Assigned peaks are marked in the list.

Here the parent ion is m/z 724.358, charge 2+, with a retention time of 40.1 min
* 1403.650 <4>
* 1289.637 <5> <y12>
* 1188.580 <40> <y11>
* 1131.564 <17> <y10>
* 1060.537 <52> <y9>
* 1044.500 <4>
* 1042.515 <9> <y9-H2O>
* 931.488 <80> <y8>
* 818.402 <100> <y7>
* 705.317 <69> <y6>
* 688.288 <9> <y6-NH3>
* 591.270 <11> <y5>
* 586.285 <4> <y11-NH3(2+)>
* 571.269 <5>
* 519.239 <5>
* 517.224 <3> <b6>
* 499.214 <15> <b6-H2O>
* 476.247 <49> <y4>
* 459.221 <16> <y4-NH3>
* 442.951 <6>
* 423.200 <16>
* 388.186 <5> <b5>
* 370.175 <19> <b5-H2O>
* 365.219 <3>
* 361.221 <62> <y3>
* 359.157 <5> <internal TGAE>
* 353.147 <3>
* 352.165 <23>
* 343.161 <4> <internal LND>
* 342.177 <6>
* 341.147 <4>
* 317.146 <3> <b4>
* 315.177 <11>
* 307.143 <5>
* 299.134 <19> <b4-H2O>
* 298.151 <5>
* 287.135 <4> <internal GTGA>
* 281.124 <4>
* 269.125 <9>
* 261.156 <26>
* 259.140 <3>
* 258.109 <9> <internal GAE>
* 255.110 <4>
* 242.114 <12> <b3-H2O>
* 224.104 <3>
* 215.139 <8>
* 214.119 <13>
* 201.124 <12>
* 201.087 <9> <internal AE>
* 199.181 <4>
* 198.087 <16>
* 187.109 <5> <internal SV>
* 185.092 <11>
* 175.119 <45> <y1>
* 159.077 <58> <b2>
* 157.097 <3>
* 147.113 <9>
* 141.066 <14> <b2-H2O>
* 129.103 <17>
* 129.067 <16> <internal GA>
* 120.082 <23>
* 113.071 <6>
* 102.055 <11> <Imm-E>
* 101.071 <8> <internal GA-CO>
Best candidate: TGTGAELLNDDSVR 99%
Modified residues: none; Chemical formula: C58H98N18O25; Calculated monoisotopic mass: 1446.6951 Da; Matched intensity: 74%; Bond coverage: 11 of 13; Residues the ladder does not order: T1-G2, S12-V13

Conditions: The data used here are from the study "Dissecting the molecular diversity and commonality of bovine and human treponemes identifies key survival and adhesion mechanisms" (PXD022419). Experimental condition: material: cell pellet. The peptides come from proteins digested with trypsin. Acquired on Q Exactive.